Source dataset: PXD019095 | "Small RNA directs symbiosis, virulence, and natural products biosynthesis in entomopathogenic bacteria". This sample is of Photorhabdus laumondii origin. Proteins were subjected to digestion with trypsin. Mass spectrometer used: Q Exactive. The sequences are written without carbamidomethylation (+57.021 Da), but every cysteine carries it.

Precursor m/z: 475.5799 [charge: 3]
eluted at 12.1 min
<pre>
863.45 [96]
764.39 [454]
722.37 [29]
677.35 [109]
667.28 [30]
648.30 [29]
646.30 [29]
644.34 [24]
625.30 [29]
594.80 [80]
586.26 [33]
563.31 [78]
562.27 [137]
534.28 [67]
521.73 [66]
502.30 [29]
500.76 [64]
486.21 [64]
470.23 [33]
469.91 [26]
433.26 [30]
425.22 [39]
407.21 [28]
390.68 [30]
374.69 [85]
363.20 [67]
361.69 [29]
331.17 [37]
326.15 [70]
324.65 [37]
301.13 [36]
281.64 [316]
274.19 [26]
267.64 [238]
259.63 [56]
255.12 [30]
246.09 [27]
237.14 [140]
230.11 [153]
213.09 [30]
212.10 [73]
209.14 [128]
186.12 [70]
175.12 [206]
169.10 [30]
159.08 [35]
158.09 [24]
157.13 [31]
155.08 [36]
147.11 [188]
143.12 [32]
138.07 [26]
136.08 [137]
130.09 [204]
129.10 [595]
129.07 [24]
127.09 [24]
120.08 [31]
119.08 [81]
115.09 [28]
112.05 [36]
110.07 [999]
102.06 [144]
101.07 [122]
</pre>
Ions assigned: 175.12 (y1+ +R), 363.20 (y3+ +ST), 563.31 (y5+ +SI), 677.35 (y6+ +N), 764.39 (y7+ +S), 863.45 (y8+ +V), 500.76 (y9++ +H), 594.80 (y11++ +ST), 644.34 (y12++ +V), 237.14 (b2+ +HV), 425.22 (b4+ +ST), 562.27 (b5+ +H), 281.64 (b5++), 331.17 (b6++ +V), 374.69 (b7++ +S), 158.09 (y1-NH3+), 407.21 (b4-H2O+), 209.14 (a2+), 534.28 (a5+), 469.91 (precursor-NH3+++), 326.15 (internal-STH), 110.07 (immonium H)
Possible peptides:
1. HVSTHVSNSISTR (99%)
Mods: none; Formula: C58H97N21O21; Monoisotopic mass: 1423.7168 Da; Matched intensity: 52%; Bond coverage: 9 of 12; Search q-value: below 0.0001; Source protein: Glycosyltransferase (GPY51_15990, A0A6L9JUL9); Observed mass: 1423.718 Da; Residues the ladder does not order: S3-T4, S9-I10, S11-T12